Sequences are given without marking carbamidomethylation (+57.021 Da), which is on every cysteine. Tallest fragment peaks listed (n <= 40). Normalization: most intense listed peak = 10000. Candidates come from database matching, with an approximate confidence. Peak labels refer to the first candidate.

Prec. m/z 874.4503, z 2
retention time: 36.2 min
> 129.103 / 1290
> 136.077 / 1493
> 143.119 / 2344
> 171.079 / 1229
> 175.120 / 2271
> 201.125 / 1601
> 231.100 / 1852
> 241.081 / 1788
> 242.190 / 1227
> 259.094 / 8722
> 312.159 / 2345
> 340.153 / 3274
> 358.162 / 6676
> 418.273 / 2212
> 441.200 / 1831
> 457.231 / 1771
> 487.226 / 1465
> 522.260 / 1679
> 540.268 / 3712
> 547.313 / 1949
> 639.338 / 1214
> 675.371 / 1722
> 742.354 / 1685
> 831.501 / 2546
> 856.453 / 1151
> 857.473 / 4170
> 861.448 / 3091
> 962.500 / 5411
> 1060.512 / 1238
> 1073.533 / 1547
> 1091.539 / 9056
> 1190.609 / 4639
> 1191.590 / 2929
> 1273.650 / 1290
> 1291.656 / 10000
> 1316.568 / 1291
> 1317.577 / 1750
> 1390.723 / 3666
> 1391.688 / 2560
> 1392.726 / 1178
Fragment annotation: 418.273 (y4+) | 547.313 (y5+ +E) | 675.371 (y6+ +Q) | 861.448 (y7+ +W) | 962.500 (y8+ +T) | 1091.539 (y9+ +E) | 1190.609 (y10+ +V) | 1291.656 (y11+ +T) | 1390.723 (y12+ +V) | 259.094 (b2+ +EE) | 358.162 (b3+ +V) | 457.231 (b4+ +V) | 1073.533 (b9+) | 143.119 (y1-H2O+) | 1273.650 (y11-H2O+) | 241.081 (b2-H2O+) | 340.153 (b3-H2O+) | 540.268 (b5-H2O+) | 639.338 (b6-H2O+) | 231.100 (a2+) | 201.125 (int(VT))
Assignment: EEVVTVETWQEGSLK[+14.0157]
Confidence in the match: moderate, 65%
Other contenders: EEVVTVETWQE[+14.0157]GSLK - very weak, 10%; another sequence or form - very weak, 25%
The fragments leave the site open.

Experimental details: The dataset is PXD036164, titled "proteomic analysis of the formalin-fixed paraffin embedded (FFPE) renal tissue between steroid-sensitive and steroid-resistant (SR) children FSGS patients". Sample from Homo sapiens. The sample: material: kidney biopsy, formalin-fixed paraffin-embedded; clinical group: focal segmental glomerulosclerosis (children). The protease used was trypsin. The measurements used Q Exactive HF as the mass spectrometer and HCD for fragmentation.